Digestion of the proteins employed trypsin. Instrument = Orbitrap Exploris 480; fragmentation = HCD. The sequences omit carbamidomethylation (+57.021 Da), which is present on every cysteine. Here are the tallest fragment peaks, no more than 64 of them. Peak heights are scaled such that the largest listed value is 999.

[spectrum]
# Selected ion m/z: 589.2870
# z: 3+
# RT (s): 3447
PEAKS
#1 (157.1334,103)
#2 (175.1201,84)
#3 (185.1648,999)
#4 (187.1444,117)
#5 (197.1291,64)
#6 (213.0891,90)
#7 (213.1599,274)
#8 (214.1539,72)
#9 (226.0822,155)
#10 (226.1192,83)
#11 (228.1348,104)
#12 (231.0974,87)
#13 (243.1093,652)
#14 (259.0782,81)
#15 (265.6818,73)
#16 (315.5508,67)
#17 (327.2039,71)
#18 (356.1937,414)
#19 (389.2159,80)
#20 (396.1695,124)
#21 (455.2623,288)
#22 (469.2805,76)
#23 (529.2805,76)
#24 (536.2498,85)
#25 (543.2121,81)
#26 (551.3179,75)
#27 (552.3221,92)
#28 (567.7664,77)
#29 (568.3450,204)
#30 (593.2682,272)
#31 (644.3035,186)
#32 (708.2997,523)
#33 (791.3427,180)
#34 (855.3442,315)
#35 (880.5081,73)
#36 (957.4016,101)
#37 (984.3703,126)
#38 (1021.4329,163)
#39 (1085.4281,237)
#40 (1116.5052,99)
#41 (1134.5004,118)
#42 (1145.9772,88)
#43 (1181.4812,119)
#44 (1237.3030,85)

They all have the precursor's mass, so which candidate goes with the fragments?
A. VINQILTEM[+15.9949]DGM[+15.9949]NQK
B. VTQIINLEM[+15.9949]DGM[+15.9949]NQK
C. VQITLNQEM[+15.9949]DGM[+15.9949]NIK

A, which is VINQILTEM[+15.9949]DGM[+15.9949]NQK.

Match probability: 0.99
Peak assignments: 389.22 (y3), 536.25 (y4), 593.27 (y5), 708.30 (y6), 855.34 (y7), 984.37 (y8), 1085.43 (y9), 543.21 (y9^2), 213.16 (b2), 327.20 (b3), 455.26 (b4), 568.35 (b5), 644.30 (y6-CH4SO), 1021.43 (y9-CH4SO), 1181.48 (y10-NH3), 551.32 (b5-NH3), 185.16 (a2), 213.09 (int(TE-H2O)), 228.13 (int(IN)), 231.10 (int(TE)), 243.11 (int(NQ)), 356.19 (int(INQ)), 469.28 (int(INQI))